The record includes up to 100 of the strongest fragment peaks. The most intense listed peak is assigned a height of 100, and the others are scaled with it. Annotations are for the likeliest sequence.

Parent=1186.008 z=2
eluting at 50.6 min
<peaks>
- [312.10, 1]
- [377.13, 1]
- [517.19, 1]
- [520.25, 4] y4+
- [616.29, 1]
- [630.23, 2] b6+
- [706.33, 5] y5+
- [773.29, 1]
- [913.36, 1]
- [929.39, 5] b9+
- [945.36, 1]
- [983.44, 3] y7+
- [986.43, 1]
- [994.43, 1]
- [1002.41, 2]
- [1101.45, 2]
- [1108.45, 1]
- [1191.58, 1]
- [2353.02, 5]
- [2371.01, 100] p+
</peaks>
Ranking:
* GVDDENEGLATGTENYWC(+57.02)VNK (probable)
Mods: carbamidomethylation on C18; Molecular formula: C99H147N27O39S; Matched intensity: 85%; Bond coverage: 5 of 20; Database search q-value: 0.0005; Order taken from the database: G1-N6, E7-L9, A10-E14, N15-Y16, C18-K21

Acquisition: For digestion, trypsin was used.